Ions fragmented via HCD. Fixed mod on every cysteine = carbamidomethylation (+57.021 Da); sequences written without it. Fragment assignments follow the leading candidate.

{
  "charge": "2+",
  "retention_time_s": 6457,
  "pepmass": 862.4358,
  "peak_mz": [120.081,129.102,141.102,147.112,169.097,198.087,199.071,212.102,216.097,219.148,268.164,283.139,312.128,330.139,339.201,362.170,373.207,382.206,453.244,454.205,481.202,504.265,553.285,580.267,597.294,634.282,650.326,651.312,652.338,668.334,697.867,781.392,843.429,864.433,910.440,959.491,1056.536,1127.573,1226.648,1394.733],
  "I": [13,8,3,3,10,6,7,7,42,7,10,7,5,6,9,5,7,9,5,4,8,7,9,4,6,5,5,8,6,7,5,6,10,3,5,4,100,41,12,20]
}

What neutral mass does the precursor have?
1722.857 Da = 2 × (m/z − 1.00728).

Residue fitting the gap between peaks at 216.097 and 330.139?
Here the gap is 114.042, a match for asparagine (N) with its residue mass of 114.043.

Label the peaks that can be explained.
147.112 [y1+]; 504.265 [y4+]; 959.491 [y8+]; 1056.536 [y9+]; 1127.573 [y10+]; 1226.648 [y11+]; 1394.733 [y13+]; 697.867 [y13++]; 216.097 [b2+]; 330.139 [b3+]; 597.294 [b6+]; 668.334 [b7+]; 129.102 [y1-H2O+]; 198.087 [b2-H2O+]; 199.071 [b2-NH3+]; 312.128 [b3-H2O+]; 481.202 [b5-NH3+]; 580.267 [b6-NH3+]; 650.326 [b7-H2O+]; 651.312 [b7-NH3+]; 141.102 [internal PA-CO]; 169.097 [internal PA]; 212.102 [internal NP]; 268.164 [internal PAV]; 283.139 [internal NPA]; 339.201 [internal PAVA]; 382.206 [internal NPAV]

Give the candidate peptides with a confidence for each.
NTNPAVAPPCVVVEEK
ID confidence: 0.99
Lower-ranked matches: none found

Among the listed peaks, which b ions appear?
b2, b3, b6 and b7.

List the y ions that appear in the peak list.
y1, y4, y8, y9, y10, y11 and y13.

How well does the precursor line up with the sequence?
Calculated m/z 862.4378 implies an error of -2.3 ppm.